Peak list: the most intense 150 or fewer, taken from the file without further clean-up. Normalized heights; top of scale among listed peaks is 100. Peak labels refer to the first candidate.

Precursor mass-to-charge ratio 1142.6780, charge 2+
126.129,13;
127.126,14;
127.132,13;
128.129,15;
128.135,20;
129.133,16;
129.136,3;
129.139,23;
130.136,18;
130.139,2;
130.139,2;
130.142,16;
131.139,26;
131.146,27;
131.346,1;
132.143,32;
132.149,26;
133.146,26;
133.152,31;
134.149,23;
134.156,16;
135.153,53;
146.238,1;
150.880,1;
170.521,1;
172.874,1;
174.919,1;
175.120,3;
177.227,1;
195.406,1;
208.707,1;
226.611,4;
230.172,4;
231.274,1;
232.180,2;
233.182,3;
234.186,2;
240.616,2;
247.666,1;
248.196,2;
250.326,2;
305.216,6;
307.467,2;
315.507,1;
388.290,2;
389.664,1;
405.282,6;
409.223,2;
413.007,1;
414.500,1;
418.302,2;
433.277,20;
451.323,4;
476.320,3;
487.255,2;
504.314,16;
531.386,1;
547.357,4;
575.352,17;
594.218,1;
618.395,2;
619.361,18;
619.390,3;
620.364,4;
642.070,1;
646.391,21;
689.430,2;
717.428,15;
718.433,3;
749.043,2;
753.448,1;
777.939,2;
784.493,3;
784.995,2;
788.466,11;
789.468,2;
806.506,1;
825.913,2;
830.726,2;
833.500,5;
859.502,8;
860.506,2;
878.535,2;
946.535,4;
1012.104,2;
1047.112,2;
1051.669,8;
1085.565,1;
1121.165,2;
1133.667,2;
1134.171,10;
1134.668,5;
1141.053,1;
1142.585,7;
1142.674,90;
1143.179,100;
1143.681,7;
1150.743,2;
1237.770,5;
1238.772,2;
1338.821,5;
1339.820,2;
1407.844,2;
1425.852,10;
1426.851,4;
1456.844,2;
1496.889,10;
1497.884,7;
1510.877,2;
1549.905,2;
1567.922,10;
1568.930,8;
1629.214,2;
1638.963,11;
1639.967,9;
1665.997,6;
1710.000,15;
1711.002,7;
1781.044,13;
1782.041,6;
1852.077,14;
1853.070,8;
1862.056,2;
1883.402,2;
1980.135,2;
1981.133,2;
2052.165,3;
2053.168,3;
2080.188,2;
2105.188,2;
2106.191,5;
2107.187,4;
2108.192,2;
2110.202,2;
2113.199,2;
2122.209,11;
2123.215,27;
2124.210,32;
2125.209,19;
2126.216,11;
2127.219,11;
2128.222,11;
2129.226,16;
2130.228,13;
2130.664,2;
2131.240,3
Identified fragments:
  126.129 reporter
  127.126 reporter
  127.132 reporter
  128.129 reporter
  128.135 reporter
  129.133 reporter
  129.136 reporter
  129.139 reporter
  130.136 reporter
  130.139 reporter
  130.139 reporter
  130.142 reporter
  131.139 reporter
  131.146 reporter
  132.143 reporter
  132.149 reporter
  133.146 reporter
  133.152 reporter
  134.149 reporter
  134.156 reporter
  135.153 reporter
  175.120 y1
  305.216 whole tag
  405.282 a1
  409.223 y3
  433.277 b1
  476.320 a2
  504.314 b2
  547.357 a3
  575.352 b3
  618.395 a4
  619.361 y5
  619.390 y8++
  620.364 y5 iso1
  646.391 b4
  689.430 a5
  717.428 b5
  718.433 b5 iso1
  788.466 b6
  789.468 b6 iso1
  833.500 b12++
  859.502 b7
  860.506 b7 iso1
  946.535 b8
  1012.104 b15++
  1047.112 b16-NH3++
  1051.669 y6
  1133.667 p-H2O++
  1134.171 p-NH3++
  1134.668 p-NH3++ iso1
  1142.674 p++
  1143.179 p++ iso1
  1143.681 p++ iso2
  1150.743 y7
  1237.770 y8
  1238.772 y8 iso1
  1338.821 y9
  1339.820 y9 iso1
  1407.844 y10-H2O
  1425.852 y10
  1426.851 y10 iso1
  1496.889 y11
  1497.884 y11 iso1
  1549.905 y12-H2O
  1567.922 y12
  1568.930 y12 iso1
  1638.963 y13
  1639.967 y13 iso1
  1665.997 b12
  1710.000 y14
  1711.002 y14 iso1
  1781.044 y15
  1782.041 y15 iso1
  1852.077 y16
  1853.070 y16 iso1
Peptide call: [TMTpro]-QAAAAAASTSVK[TMTpro]PIFSR [confident]
Calculated mass: 2283.3196 Da; Error: +9.6 ppm; Intensity explained: 78%; Cleavages seen: 15 of 16; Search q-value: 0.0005; Taxon: Mus musculus; Measured neutral mass: 2283.341 Da; Order not shown by the fragments: P13-I14

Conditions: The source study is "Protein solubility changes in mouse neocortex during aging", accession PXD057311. Organism: Mus musculus. Protease used: trypsin. Mass spectrometer: Orbitrap Exploris 480. Fragmentation method: HCD.